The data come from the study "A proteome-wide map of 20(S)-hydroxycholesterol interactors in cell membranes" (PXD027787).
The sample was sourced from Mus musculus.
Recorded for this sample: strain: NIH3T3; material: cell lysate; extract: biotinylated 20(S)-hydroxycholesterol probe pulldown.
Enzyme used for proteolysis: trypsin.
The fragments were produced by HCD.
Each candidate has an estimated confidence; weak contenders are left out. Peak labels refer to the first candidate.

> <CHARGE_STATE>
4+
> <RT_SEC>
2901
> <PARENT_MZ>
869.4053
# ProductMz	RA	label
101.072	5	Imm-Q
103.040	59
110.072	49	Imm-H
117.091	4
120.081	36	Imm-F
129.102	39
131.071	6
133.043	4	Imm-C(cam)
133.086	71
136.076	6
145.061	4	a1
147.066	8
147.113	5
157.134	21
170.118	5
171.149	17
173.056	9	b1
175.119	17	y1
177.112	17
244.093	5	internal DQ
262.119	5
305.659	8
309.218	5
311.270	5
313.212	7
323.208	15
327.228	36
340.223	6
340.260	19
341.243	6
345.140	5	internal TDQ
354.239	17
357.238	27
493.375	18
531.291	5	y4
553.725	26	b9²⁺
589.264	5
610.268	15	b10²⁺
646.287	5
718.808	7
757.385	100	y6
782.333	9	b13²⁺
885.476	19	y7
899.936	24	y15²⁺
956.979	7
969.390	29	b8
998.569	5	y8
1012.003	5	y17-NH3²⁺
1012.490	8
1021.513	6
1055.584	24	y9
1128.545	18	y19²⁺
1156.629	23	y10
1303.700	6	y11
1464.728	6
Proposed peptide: (carb)-EGSSHNWQHITDQIGMFC(cam)FTGLKPEQVER
Posterior probability: 70%
Precursor neutral mass: 3473.592 Da